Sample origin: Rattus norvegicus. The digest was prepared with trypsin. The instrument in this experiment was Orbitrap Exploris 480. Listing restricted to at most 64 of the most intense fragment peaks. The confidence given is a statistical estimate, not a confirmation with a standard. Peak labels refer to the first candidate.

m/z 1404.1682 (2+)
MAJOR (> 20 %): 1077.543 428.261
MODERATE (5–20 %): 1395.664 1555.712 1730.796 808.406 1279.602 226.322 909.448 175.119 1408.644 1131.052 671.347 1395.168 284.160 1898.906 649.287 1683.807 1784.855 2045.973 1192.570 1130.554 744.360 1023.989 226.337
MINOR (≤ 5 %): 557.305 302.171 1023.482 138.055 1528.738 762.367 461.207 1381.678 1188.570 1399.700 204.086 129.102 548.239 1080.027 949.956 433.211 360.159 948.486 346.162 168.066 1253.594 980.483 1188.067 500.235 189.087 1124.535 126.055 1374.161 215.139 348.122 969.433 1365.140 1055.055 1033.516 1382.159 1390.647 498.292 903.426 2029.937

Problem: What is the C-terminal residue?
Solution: Arginine (R).

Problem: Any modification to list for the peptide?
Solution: No, none.

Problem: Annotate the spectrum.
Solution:
- 1077.543: y(10)
- 428.261: y(4)
- 1395.664: parent-17^2
- 1555.712: y(14)
- 1730.796: b(15)
- 808.406: y(7)
- 1279.602: y(12)
- 175.119: y(1)
- 1408.644: y(13)
- 1131.052: y(20)^2+i
- 671.347: y(6)
- 1395.168: parent-18^2
- 284.160: b(3)-18
- 649.287: b(6)
- 1683.807: y(15)
- 1784.855: y(16)
- 2045.973: y(18)
- 1192.570: y(11)
- 1130.554: y(20)^2
- 744.360: b(7)-18
- 557.305: y(5)
- 302.171: b(3)
- 1023.482: b(9)
- 1528.738: b(13)
- 762.367: b(7)
- 461.207: internal TLMD
- 1381.678: b(12)-18
- 1188.570: y(21)^2+i
- 1399.700: b(12)
- 548.239: b(5)
- 1080.027: y(19)^2
- 433.211: b(4)
- 360.159: internal LMD
- 1253.594: y(22)^2
- 980.483: y(9)
- 1188.067: y(21)^2
- 189.087: b(2)
- 1124.535: b(10)
- 215.139: internal TL
- 348.122: internal MDT

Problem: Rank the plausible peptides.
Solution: STLMDTLFNTKFESDPATHNEPGVR
Match confidence: 99%

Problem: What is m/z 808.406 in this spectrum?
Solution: That peak, m/z 808.406, is y(7): the last 7 residues (HNEPGVR), charge 1+.

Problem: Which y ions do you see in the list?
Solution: y1, y4, y5, y6, y7, y9, y10, y11, y12, y13, y14, y15, y16, y18, y19, y20, y21 and y22.

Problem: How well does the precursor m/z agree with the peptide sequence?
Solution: From the calculated m/z, 1404.1689, an error of -0.5 ppm follows.

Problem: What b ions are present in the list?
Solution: b2, b3, b4, b5, b6, b7, b9, b10, b12, b13 and b15.